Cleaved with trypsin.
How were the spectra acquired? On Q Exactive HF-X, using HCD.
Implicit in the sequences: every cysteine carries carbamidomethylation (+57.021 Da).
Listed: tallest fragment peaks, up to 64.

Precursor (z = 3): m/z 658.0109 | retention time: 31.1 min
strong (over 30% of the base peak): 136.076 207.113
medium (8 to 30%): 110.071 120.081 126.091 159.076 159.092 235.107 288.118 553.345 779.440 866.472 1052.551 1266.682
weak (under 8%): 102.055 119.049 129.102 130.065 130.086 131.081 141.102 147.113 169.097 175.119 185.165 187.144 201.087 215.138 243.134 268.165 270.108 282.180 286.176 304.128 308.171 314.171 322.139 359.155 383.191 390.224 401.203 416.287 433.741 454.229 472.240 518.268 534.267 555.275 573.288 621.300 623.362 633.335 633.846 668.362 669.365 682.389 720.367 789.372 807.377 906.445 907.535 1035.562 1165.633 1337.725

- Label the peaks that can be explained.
  147.113 [y1], 416.287 [y3], 553.345 [y4], 682.389 [y5], 779.440 [y6], 390.224 [y6++], 866.472 [y7], 433.741 [y7++], 1052.551 [y8], 1165.633 [y9], 1266.682 [y10], 633.846 [y10++], 1337.725 [y11], 669.365 [y11++], 235.107 [b2], 322.139 [b3], 129.102 [y1-H2O], 130.086 [y1-NH3], 518.268 [y8-NH3++], 304.128 [b3-H2O], 789.372 [b8-H2O], 207.113 [a2], 131.081 [internal-AS-CO], 159.076 [internal-AS], 187.144 [internal-TL-CO], 201.087 [internal-AE], 215.138 [internal-TL], 243.134 [internal-EL], 268.165 [internal-LAT-H2O], 270.108 [internal-SAE-H2O], 286.176 [internal-LAT], 288.118 [internal-SAE], 308.171 [internal-HK(ac)], 314.171 [internal-AEL], 359.155 [internal-ASAE], 401.203 [internal-SAEL], 534.267 [internal-PEHK(ac)], 633.335 [internal-PEHK(ac)V], 102.055 [E immonium], 110.071 [H immonium], 126.091 [K(ac)-NH3 immonium], 136.076 [Y immonium], 159.092 [W immonium]

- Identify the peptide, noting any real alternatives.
  YASAELATLWSPEHK(ac)VK
Posterior probability: 99%